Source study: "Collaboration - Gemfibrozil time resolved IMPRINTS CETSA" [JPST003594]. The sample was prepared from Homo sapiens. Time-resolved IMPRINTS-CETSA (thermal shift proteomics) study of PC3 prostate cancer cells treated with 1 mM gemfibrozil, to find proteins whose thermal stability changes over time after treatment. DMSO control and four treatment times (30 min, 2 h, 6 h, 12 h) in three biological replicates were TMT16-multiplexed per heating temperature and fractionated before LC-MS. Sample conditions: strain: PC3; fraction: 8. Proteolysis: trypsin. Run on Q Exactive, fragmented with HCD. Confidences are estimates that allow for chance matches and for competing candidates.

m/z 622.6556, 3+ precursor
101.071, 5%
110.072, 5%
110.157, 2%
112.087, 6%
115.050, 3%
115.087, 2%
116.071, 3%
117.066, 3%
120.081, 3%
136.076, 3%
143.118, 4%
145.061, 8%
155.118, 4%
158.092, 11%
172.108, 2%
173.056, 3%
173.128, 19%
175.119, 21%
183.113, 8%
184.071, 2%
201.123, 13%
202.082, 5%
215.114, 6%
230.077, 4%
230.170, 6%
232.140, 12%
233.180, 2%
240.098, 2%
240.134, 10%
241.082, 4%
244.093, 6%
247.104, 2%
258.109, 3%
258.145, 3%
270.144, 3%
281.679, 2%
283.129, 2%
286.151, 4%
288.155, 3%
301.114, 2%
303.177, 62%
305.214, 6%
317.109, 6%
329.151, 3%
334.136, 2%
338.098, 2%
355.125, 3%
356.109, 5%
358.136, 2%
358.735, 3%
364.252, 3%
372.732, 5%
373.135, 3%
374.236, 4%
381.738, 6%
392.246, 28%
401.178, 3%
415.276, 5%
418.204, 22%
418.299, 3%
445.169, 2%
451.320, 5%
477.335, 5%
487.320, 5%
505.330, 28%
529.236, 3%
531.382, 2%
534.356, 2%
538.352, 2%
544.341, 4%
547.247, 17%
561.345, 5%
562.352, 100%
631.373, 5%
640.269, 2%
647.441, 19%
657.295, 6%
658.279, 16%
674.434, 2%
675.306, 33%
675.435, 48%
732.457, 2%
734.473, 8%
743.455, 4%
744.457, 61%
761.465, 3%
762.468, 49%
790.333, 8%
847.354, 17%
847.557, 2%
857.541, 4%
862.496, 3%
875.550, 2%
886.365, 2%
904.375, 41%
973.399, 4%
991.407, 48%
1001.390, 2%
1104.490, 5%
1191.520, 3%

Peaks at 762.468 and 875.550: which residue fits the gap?
The two peaks differ by 113.082; this matches leucine or isoleucine (L/I), residue mass 113.084.

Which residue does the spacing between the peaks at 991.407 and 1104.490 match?
The gap amounts to 113.083; the matching residue is leucine or isoleucine (L/I) at residue mass 113.084.

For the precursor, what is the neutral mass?
Take the m/z, subtract 1.00728, multiply what remains by 3, and you get 1864.945 Da.

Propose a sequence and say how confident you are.
(tmtpro)-SLGLSLSGGDQEDAGR
ID confidence: secure, 99%
Next best: none

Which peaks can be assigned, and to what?
101.071 is Q immonium, 112.087 is R-NH3 immonium, 115.050 is internal GG, 117.066 is internal SG-CO, 145.061 is internal SG, 158.092 is y1-NH3, 173.056 is internal GD, 173.128 is internal LS-CO, 175.119 is y1, 183.113 is internal LS-H2O, 184.071 is internal SGG-H2O, 201.123 is internal LS, 202.082 is internal SGG, 215.114 is y2-NH3, 230.077 is internal GGD, 232.140 is y2, 240.098 is internal QE-H2O, 240.134 is internal GLS-H2O, 244.093 is internal DQ, 258.109 is internal QE, 258.145 is internal GLS, 270.144 is internal SLS-H2O, 286.151 is y3-NH3, 288.155 is internal SLS, 301.114 is internal GDQ, 303.177 is y3, 305.214 is cleaved tag, 317.109 is internal SGGD, 329.151 is y6-H2O²⁺, 355.125 is internal DQE-H2O, 358.136 is internal GGDQ, 364.252 is a1, 373.135 is internal DQE, 392.246 is b1, 401.178 is y4-NH3, 418.204 is y4, 477.335 is a2, 487.320 is b2-H2O, 505.330 is b2, 529.236 is y5-H2O, 534.356 is a3, 544.341 is b3-H2O, 547.247 is y5, 562.352 is b3, 647.441 is a4, 657.295 is y6-H2O, 658.279 is y6-NH3, 675.306 is y6, 675.435 is b4, 734.473 is a5, 744.457 is b5-H2O, 762.468 is b5, 790.333 is y7, 847.354 is y8, 847.557 is a6, 857.541 is b6-H2O, 875.550 is b6, 886.365 is y9-H2O, 904.375 is y9, 973.399 is y10-H2O, 991.407 is y10, 1104.490 is y11, 1191.520 is y12

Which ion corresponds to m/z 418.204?
What appears at m/z 418.204 is y4, namely the last 4 residues (DAGR), charge 1+.

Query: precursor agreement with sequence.
The error is -0.1 ppm relative to the theoretical m/z of 622.6557.